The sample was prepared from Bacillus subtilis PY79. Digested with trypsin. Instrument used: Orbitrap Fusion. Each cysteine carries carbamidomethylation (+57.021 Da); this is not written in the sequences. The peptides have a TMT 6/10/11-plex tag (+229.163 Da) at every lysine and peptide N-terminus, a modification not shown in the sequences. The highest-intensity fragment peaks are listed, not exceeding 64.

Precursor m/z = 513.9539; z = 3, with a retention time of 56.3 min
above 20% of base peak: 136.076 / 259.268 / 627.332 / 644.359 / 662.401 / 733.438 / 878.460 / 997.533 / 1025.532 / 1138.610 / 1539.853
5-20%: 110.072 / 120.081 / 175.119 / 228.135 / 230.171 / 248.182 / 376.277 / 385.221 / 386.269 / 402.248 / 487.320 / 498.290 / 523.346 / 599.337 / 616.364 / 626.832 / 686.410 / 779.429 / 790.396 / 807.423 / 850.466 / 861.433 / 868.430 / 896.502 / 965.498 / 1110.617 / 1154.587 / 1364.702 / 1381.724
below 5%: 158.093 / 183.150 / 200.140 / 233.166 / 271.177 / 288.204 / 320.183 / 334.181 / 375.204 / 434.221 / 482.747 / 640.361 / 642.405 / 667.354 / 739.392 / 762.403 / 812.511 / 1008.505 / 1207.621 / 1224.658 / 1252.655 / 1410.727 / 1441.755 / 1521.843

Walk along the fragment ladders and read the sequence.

The precursor, m/z 513.9539 with charge state 3+, has neutral mass 1538.840 Da.

y series (read from the C-terminus; start 19.018, water plus a proton):
y1 175.119: +156.101 = R
y2 288.204: +113.085 = L/I
y3 402.248: +114.044 = N
y5 662.401: +260.153 = a gap, perhaps F + L/I
y6 733.438: +71.037 = A
y7 896.502: +163.064 = Y
y9 1154.587: +258.085 = maybe E + E
Mass difference, last y ion to MH+: 385.26 = R with the terminal +229.16

b ions, from the N-terminus, starting at a proton (1.007):
b1 386.269: +385.262 = R with the terminal +229.16
b3 644.359: +258.090 = maybe E + E
b4 807.423: +163.064 = Y
b5 878.460: +71.037 = A
b6 1025.532: +147.072 = F
b7 1138.610: +113.078 = L/I
b8 1252.655: +114.045 = N
The last b ion falls 269.18 short of MH+ minus water, which corresponds to a gap, perhaps L/I + R

These steps get as far as R[gap 258.090]YAFLNLR, leaving the gaps open. I and L are not distinguished.

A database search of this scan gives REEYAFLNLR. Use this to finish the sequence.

EE weighs 258.085, for the gap of 258.090.
Whole peptide: calculated 1538.841 Da, measured 1538.840.

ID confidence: secure, 99%
Identified fragments: 175.119: y1 | 288.204: y2 | 402.248: y3 | 662.401: y5 | 733.438: y6 | 896.502: y7 | 1154.587: y9 | 386.269: b1 | 644.359: b3 | 807.423: b4 | 878.460: b5 | 1025.532: b6 | 1138.610: b7 | 1252.655: b8 | 626.832: b8++ | 158.093: y1-NH3 | 271.177: y2-NH3 | 385.221: y3-NH3 | 498.290: b2-NH3 | 627.332: b3-NH3 | 790.396: b4-NH3 | 861.433: b5-NH3 | 1008.505: b6-NH3 | 487.320: a2 | 616.364: a3 | 779.429: a4 | 850.466: a5 | 997.533: a6 | 1110.617: a7 | 1224.658: a8 | 1539.853: precursor | 200.140: LN-CO internal | 228.135: LN internal | 375.204: FLN internal | 120.081: imm(F) | 136.076: imm(Y) | 230.171: intact tag